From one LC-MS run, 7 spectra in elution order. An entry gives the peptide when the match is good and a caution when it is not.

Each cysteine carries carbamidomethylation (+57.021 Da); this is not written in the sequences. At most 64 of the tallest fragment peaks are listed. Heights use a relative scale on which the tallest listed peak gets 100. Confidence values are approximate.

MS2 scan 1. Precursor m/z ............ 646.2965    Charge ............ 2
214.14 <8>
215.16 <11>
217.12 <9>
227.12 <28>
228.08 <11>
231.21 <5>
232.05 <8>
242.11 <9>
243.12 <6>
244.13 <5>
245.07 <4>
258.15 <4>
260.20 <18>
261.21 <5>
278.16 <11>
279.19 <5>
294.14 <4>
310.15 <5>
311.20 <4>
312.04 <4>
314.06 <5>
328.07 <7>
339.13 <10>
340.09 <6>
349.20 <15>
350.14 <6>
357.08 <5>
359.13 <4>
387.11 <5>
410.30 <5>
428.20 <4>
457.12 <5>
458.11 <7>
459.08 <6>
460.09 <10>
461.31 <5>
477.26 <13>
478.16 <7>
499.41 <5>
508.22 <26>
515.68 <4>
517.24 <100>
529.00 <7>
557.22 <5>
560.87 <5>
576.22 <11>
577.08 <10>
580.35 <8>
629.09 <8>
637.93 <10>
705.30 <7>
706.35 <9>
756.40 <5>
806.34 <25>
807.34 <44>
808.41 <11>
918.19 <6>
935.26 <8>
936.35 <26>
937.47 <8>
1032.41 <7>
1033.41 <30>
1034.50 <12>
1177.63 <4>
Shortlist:
1. N[Deamidated]GSPETEVQAMK, probability 20%
2. NGSPETEVQ[Deamidated]AMK, probability 10%
Measured neutral mass: 1290.578 Da
Assigned peaks, taking the likeliest candidate:
214.14 <8> <?>
215.16 <11> <?>
217.12 <9> <?>
227.12 <28> <?>
228.08 <11> <?>
231.21 <5> <?>
232.05 <8> <a3>
242.11 <9> <b3-H2O>
243.12 <6> <?>
244.13 <5> <?>
245.07 <4> <?>
258.15 <4> <?>
260.20 <18> <b3 or y2-H2O>
261.21 <5> <?>
278.16 <11> <y2>
279.19 <5> <?>
294.14 <4> <?>
310.15 <5> <?>
311.20 <4> <?>
312.04 <4> <?>
314.06 <5> <?>
328.07 <7> <?>
339.13 <10> <b4-H2O>
340.09 <6> <?>
349.20 <15> <y3>
350.14 <6> <?>
357.08 <5> <b4>
359.13 <4> <?>
387.11 <5> <?>
410.30 <5> <?>
428.20 <4> <?>
457.12 <5> <?>
458.11 <7> <a5>
459.08 <6> <?>
460.09 <10> <?>
461.31 <5> <?>
477.26 <13> <y4>
478.16 <7> <?>
499.41 <5> <?>
508.22 <26> <?>
515.68 <4> <?>
517.24 <100> <y9++>
529.00 <7> <?>
557.22 <5> <?>
560.87 <5> <?>
576.22 <11> <y5>
577.08 <10> <?>
580.35 <8> <?>
629.09 <8> <?>
637.93 <10> <?>
705.30 <7> <y6>
706.35 <9> <?>
756.40 <5> <?>
806.34 <25> <y7>
807.34 <44> <?>
808.41 <11> <?>
918.19 <6> <?>
935.26 <8> <y8>
936.35 <26> <?>
937.47 <8> <?>
1032.41 <7> <y9>
1033.41 <30> <?>
1034.50 <12> <?>
1177.63 <4> <?>

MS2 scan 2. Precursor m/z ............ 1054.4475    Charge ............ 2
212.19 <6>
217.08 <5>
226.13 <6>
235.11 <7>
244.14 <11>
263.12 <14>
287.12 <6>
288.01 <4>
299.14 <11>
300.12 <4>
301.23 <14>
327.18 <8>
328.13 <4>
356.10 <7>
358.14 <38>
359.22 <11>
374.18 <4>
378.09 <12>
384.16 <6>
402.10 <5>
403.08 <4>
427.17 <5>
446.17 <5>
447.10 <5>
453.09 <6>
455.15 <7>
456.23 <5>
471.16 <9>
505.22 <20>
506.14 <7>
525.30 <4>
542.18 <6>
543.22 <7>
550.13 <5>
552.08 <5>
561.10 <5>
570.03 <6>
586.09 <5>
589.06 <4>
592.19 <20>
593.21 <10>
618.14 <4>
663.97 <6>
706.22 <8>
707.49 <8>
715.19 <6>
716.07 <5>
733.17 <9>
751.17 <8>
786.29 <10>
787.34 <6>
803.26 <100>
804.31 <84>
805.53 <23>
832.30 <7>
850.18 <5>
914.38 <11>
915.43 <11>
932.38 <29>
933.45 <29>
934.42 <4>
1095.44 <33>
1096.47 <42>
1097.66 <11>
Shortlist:
1. FDDN[Deamidated]GGGSVYYEPNSFGGPK, probability 95%
Chemical formula: C94H126N22O34 | Calculated mass: 2106.8807 Da | Cleavages seen: 14 of 19 | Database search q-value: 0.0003 | Measured neutral mass: 2106.880 Da | Order not shown by the fragments: F1-D2, N4-G5, G6-S8, P19-K20
Assigned peaks:
212.19 <6> <?>
217.08 <5> <?>
226.13 <6> <y2-H2O>
235.11 <7> <a2>
244.14 <11> <y2>
263.12 <14> <b2>
287.12 <6> <?>
288.01 <4> <?>
299.14 <11> <?>
300.12 <4> <?>
301.23 <14> <y3>
327.18 <8> <?>
328.13 <4> <?>
356.10 <7> <?>
358.14 <38> <y4>
359.22 <11> <y4 13C>
374.18 <4> <?>
378.09 <12> <b3>
384.16 <6> <?>
402.10 <5> <?>
403.08 <4> <?>
427.17 <5> <?>
446.17 <5> <?>
447.10 <5> <?>
453.09 <6> <?>
455.15 <7> <?>
456.23 <5> <?>
471.16 <9> <?>
505.22 <20> <y5>
506.14 <7> <y5 13C>
525.30 <4> <?>
542.18 <6> <?>
543.22 <7> <?>
550.13 <5> <b5>
552.08 <5> <?>
561.10 <5> <?>
570.03 <6> <?>
586.09 <5> <?>
589.06 <4> <b6-H2O>
592.19 <20> <y6>
593.21 <10> <y6 13C>
618.14 <4> <?>
663.97 <6> <?>
706.22 <8> <y7>
707.49 <8> <?>
715.19 <6> <?>
716.07 <5> <?>
733.17 <9> <b8-H2O>
751.17 <8> <b8>
786.29 <10> <y8-NH3>
787.34 <6> <y8-NH3 13C>
803.26 <100> <y8>
804.31 <84> <?>
805.53 <23> <?>
832.30 <7> <b9-H2O>
850.18 <5> <b9>
914.38 <11> <y9-H2O or y18-H2O++>
915.43 <11> <y9-NH3>
932.38 <29> <y9>
933.45 <29> <?>
934.42 <4> <?>
1095.44 <33> <y10>
1096.47 <42> <?>
1097.66 <11> <?>

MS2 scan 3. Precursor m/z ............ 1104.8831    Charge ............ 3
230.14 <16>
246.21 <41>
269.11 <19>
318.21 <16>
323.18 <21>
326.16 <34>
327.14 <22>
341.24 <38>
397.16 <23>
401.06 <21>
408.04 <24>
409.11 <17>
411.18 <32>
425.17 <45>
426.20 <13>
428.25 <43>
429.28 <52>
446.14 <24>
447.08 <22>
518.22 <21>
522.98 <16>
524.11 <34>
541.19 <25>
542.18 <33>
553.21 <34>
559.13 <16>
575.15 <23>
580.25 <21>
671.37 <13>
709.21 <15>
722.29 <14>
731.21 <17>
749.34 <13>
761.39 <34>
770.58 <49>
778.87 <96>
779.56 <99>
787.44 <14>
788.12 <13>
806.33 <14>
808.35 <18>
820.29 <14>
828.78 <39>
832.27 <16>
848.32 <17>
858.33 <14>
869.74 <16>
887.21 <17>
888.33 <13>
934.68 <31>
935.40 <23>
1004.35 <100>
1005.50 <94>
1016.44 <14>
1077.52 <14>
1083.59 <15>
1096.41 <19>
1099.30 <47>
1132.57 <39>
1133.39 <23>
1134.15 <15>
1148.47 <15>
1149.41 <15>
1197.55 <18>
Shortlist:
1. QTDTIYFTSHM[Oxidation]DTVVPGNGVKPVVENGYVK selected as M+1, probability 95%
Chemical formula: C147H227N37O48S | Calculated mass: 3310.6180 Da | Cleavages seen: 12 of 29 | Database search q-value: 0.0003 | Measured neutral mass: 3311.627 Da (M+1 peak) | Order not shown by the fragments: Q1-T2, D3-T4, F7-M11, D12-V15, P16-V20, P22-V23, N26-Y28, V29-K30
Assigned peaks:
230.14 <16> <b2>
246.21 <41> <y2>
269.11 <19> <?>
318.21 <16> <?>
323.18 <21> <?>
326.16 <34> <?>
327.14 <22> <?>
341.24 <38> <?>
397.16 <23> <?>
401.06 <21> <?>
408.04 <24> <?>
409.11 <17> <?>
411.18 <32> <?>
425.17 <45> <?>
426.20 <13> <?>
428.25 <43> <?>
429.28 <52> <?>
446.14 <24> <b4>
447.08 <22> <?>
518.22 <21> <?>
522.98 <16> <?>
524.11 <34> <?>
541.19 <25> <b5-H2O>
542.18 <33> <b5-NH3>
553.21 <34> <?>
559.13 <16> <b5>
575.15 <23> <?>
580.25 <21> <y5>
671.37 <13> <b11++>
709.21 <15> <y6>
722.29 <14> <b6>
731.21 <17> <?>
749.34 <13> <?>
761.39 <34> <?>
770.58 <49> <?>
778.87 <96> <y15++>
779.56 <99> <?>
787.44 <14> <?>
788.12 <13> <?>
806.33 <14> <?>
808.35 <18> <y7>
820.29 <14> <?>
828.78 <39> <y16++ or b14++>
832.27 <16> <?>
848.32 <17> <?>
858.33 <14> <?>
869.74 <16> <?>
887.21 <17> <?>
888.33 <13> <?>
934.68 <31> <?>
935.40 <23> <?>
1004.35 <100> <y9>
1005.50 <94> <?>
1016.44 <14> <?>
1077.52 <14> <?>
1083.59 <15> <?>
1096.41 <19> <?>
1099.30 <47> <?>
1132.57 <39> <y10>
1133.39 <23> <y10 13C>
1134.15 <15> <?>
1148.47 <15> <?>
1149.41 <15> <?>
1197.55 <18> <?>

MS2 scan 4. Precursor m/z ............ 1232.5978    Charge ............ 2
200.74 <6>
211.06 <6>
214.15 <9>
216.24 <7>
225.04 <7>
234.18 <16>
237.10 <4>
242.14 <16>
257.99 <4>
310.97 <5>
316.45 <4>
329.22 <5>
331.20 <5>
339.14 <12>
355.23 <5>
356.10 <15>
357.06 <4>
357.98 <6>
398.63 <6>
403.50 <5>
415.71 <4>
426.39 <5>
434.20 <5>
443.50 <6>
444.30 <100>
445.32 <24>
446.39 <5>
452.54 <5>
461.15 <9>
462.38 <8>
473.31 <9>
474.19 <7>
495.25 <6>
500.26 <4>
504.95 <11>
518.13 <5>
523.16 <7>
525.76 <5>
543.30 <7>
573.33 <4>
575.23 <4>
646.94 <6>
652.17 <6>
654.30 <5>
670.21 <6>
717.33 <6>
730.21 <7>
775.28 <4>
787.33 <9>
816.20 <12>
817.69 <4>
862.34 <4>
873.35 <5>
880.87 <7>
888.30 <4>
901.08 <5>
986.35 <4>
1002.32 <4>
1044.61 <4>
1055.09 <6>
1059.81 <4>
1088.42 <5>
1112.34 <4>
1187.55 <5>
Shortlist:
1. QLNPSFEGETTPMEDMLVPISK selected as M+1, probability 90%
Chemical formula: C107H171N25O37S2 | Calculated mass: 2462.1709 Da | Cleavages seen: 9 of 21 | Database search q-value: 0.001 | Measured neutral mass: 2463.181 Da (M+1 peak) | Order not shown by the fragments: Q1-L2, P4-E7, T10-D15, M16-L17, P19-I20, S21-K22
Assigned peaks:
200.74 <6> <?>
211.06 <6> <?>
214.15 <9> <a2>
216.24 <7> <?>
225.04 <7> <b2-NH3>
234.18 <16> <y2>
237.10 <4> <?>
242.14 <16> <b2>
257.99 <4> <?>
310.97 <5> <?>
316.45 <4> <?>
329.22 <5> <y3-H2O>
331.20 <5> <?>
339.14 <12> <b3-NH3>
355.23 <5> <?>
356.10 <15> <b3>
357.06 <4> <b3 13C>
357.98 <6> <?>
398.63 <6> <?>
403.50 <5> <?>
415.71 <4> <?>
426.39 <5> <?>
434.20 <5> <?>
443.50 <6> <?>
444.30 <100> <y4>
445.32 <24> <y4 13C>
446.39 <5> <?>
452.54 <5> <?>
461.15 <9> <?>
462.38 <8> <?>
473.31 <9> <?>
474.19 <7> <?>
495.25 <6> <?>
500.26 <4> <?>
504.95 <11> <?>
518.13 <5> <?>
523.16 <7> <b5-NH3>
525.76 <5> <?>
543.30 <7> <y5>
573.33 <4> <?>
575.23 <4> <?>
646.94 <6> <?>
652.17 <6> <?>
654.30 <5> <?>
670.21 <6> <b6-NH3>
717.33 <6> <?>
730.21 <7> <?>
775.28 <4> <?>
787.33 <9> <y7>
816.20 <12> <b7>
817.69 <4> <?>
862.34 <4> <?>
873.35 <5> <b8>
880.87 <7> <?>
888.30 <4> <?>
901.08 <5> <?>
986.35 <4> <?>
1002.32 <4> <b9>
1044.61 <4> <?>
1055.09 <6> <?>
1059.81 <4> <?>
1088.42 <5> <?>
1112.34 <4> <?>
1187.55 <5> <b11-NH3>

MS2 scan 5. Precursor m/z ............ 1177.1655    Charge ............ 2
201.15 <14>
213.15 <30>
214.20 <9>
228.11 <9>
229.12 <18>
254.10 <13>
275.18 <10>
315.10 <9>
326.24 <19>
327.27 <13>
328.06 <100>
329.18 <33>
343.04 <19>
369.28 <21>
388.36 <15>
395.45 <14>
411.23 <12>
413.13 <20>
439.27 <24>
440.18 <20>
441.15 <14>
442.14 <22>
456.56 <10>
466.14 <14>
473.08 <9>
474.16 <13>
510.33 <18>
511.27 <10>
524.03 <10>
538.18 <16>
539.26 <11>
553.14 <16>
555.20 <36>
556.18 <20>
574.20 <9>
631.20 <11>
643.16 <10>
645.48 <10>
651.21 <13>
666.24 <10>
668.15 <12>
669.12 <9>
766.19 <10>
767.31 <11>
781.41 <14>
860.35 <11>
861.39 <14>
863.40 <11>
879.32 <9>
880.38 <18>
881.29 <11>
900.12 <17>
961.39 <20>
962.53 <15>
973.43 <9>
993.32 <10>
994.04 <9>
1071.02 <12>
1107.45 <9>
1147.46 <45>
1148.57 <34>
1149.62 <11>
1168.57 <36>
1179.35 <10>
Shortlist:
1. VIDLNPDLIIVWTTQGADIKK selected as M+1, probability 90%
2. VIDLNPDLIIVWTTQ[Deamidated]GADIKK, probability 5%
Chemical formula: C108H178N26O32 | Calculated mass: 2351.3100 Da | Cleavages seen: 12 of 20 | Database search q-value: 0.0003 | Measured neutral mass: 2352.316 Da (M+1 peak) | Order not shown by the fragments: V1-I2, P6-D7, I10-V11, T14-Q15, G16-I19
Assigned peaks, taking the likeliest candidate:
201.15 <14> <?>
213.15 <30> <b2>
214.20 <9> <?>
228.11 <9> <?>
229.12 <18> <?>
254.10 <13> <?>
275.18 <10> <y2>
315.10 <9> <?>
326.24 <19> <?>
327.27 <13> <?>
328.06 <100> <b3>
329.18 <33> <?>
343.04 <19> <?>
369.28 <21> <?>
388.36 <15> <?>
395.45 <14> <?>
411.23 <12> <?>
413.13 <20> <a4>
439.27 <24> <?>
440.18 <20> <?>
441.15 <14> <b4>
442.14 <22> <?>
456.56 <10> <?>
466.14 <14> <?>
473.08 <9> <?>
474.16 <13> <?>
510.33 <18> <?>
511.27 <10> <?>
524.03 <10> <?>
538.18 <16> <b5-NH3>
539.26 <11> <?>
553.14 <16> <?>
555.20 <36> <b5>
556.18 <20> <?>
574.20 <9> <y5 or y10++>
631.20 <11> <y6>
643.16 <10> <?>
645.48 <10> <?>
651.21 <13> <?>
666.24 <10> <?>
668.15 <12> <?>
669.12 <9> <?>
766.19 <10> <?>
767.31 <11> <b7>
781.41 <14> <?>
860.35 <11> <y8>
861.39 <14> <?>
863.40 <11> <b8-NH3>
879.32 <9> <?>
880.38 <18> <b8>
881.29 <11> <b8 13C>
900.12 <17> <?>
961.39 <20> <y9>
962.53 <15> <y9 13C>
973.43 <9> <?>
993.32 <10> <b9>
994.04 <9> <?>
1071.02 <12> <?>
1107.45 <9> <?>
1147.46 <45> <y10>
1148.57 <34> <y10 13C>
1149.62 <11> <?>
1168.57 <36> <precursor-NH3++>
1179.35 <10> <?>

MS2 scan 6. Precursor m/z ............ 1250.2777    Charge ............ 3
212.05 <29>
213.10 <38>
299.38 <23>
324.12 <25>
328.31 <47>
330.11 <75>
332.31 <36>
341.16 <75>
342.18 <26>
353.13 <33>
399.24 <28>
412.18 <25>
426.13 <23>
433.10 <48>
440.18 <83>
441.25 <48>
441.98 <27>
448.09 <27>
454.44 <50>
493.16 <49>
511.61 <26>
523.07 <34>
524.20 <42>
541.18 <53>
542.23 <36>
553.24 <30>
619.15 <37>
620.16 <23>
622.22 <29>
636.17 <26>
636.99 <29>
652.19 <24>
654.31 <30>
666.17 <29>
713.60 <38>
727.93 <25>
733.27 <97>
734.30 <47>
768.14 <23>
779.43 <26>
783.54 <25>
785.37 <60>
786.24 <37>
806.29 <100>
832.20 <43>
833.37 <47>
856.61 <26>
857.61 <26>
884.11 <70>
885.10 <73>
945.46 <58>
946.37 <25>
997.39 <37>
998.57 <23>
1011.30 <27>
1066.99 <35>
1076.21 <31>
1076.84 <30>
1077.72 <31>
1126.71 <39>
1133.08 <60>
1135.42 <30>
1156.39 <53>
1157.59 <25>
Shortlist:
1. DDVYYEVLENGSVLPNEVTPDDAGPILVNWTNAK selected as M+2, probability 40%
2. DDVYYEVLENGSVLPNEVTPDDAGPILVN[Deamidated]WTNAK selected as M+1, probability 40%
3. DDVYYEVLEN[Deamidated]GSVLPNEVTPDDAGPILVNWTNAK selected as M+1, probability 5%
Measured neutral mass: 3747.811 Da (M+2 peak)
Assigned peaks, taking the likeliest candidate:
212.05 <29> <?>
213.10 <38> <?>
299.38 <23> <?>
324.12 <25> <?>
328.31 <47> <?>
330.11 <75> <b3>
332.31 <36> <y3>
341.16 <75> <?>
342.18 <26> <?>
353.13 <33> <?>
399.24 <28> <?>
412.18 <25> <?>
426.13 <23> <?>
433.10 <48> <y4>
440.18 <83> <?>
441.25 <48> <?>
441.98 <27> <?>
448.09 <27> <?>
454.44 <50> <?>
493.16 <49> <b4>
511.61 <26> <?>
523.07 <34> <?>
524.20 <42> <?>
541.18 <53> <?>
542.23 <36> <?>
553.24 <30> <?>
619.15 <37> <y5>
620.16 <23> <?>
622.22 <29> <?>
636.17 <26> <?>
636.99 <29> <?>
652.19 <24> <?>
654.31 <30> <?>
666.17 <29> <?>
713.60 <38> <?>
727.93 <25> <?>
733.27 <97> <y6>
734.30 <47> <y6 13C>
768.14 <23> <?>
779.43 <26> <?>
783.54 <25> <?>
785.37 <60> <b6>
786.24 <37> <b6 13C>
806.29 <100> <?>
832.20 <43> <y7>
833.37 <47> <?>
856.61 <26> <y16++>
857.61 <26> <?>
884.11 <70> <b7>
885.10 <73> <?>
945.46 <58> <y8>
946.37 <25> <y8 13C>
997.39 <37> <b8>
998.57 <23> <b8 13C>
1011.30 <27> <?>
1066.99 <35> <?>
1076.21 <31> <y20++>
1076.84 <30> <?>
1077.72 <31> <?>
1126.71 <39> <?>
1133.08 <60> <y21++>
1135.42 <30> <?>
1156.39 <53> <?>
1157.59 <25> <?>

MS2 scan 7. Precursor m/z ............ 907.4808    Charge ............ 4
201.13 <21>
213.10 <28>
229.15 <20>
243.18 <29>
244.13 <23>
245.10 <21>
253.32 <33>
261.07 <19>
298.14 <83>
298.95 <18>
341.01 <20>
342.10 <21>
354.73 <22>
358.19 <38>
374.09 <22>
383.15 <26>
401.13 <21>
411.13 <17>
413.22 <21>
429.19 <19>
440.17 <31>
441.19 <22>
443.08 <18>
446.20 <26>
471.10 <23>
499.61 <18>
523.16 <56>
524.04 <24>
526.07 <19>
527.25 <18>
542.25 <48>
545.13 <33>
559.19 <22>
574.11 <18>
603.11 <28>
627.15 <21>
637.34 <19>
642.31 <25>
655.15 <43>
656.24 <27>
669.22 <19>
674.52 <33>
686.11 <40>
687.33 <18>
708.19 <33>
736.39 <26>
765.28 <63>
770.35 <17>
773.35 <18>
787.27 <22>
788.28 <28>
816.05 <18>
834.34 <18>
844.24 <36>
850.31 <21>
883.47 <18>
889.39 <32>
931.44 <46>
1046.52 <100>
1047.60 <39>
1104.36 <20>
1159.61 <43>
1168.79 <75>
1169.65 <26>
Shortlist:
1. GINEIEKPNELLDLTEREIEVLAELGYGLNNK selected as M+1, probability 85%
Chemical formula: C159H261N41O55 | Calculated mass: 3624.8887 Da | Cleavages seen: 7 of 31 | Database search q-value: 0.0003 | Measured neutral mass: 3625.894 Da (M+1 peak) | Order not shown by the fragments: G1-I19, V21-L22, A23-L25, G28-N30, N31-K32
Assigned peaks:
201.13 <21> <?>
213.10 <28> <?>
229.15 <20> <?>
243.18 <29> <?>
244.13 <23> <?>
245.10 <21> <?>
253.32 <33> <?>
261.07 <19> <y2>
298.14 <83> <?>
298.95 <18> <?>
341.01 <20> <?>
342.10 <21> <?>
354.73 <22> <y6++>
358.19 <38> <?>
374.09 <22> <?>
383.15 <26> <y7++>
401.13 <21> <?>
411.13 <17> <?>
413.22 <21> <?>
429.19 <19> <?>
440.17 <31> <?>
441.19 <22> <?>
443.08 <18> <?>
446.20 <26> <?>
471.10 <23> <y4-NH3>
499.61 <18> <?>
523.16 <56> <?>
524.04 <24> <?>
526.07 <19> <?>
527.25 <18> <?>
542.25 <48> <?>
545.13 <33> <y5>
559.19 <22> <?>
574.11 <18> <?>
603.11 <28> <?>
627.15 <21> <?>
637.34 <19> <?>
642.31 <25> <?>
655.15 <43> <?>
656.24 <27> <?>
669.22 <19> <?>
674.52 <33> <?>
686.11 <40> <?>
687.33 <18> <?>
708.19 <33> <y6>
736.39 <26> <?>
765.28 <63> <y7>
770.35 <17> <?>
773.35 <18> <?>
787.27 <22> <?>
788.28 <28> <?>
816.05 <18> <?>
834.34 <18> <?>
844.24 <36> <?>
850.31 <21> <b22+++>
883.47 <18> <?>
889.39 <32> <?>
931.44 <46> <?>
1046.52 <100> <?>
1047.60 <39> <?>
1104.36 <20> <b19++>
1159.61 <43> <b20-H2O++>
1168.79 <75> <b20++>
1169.65 <26> <?>

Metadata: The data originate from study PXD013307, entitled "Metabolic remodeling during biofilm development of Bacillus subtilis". Source organism: Bacillus subtilis subsp. subtilis NCIB 3610 = ATCC 6051 = DSM 10. Digestion was done with trypsin. How were the ions fragmented? By HCD. Fragments were measured at unit resolution, so match them within 0.5 m/z.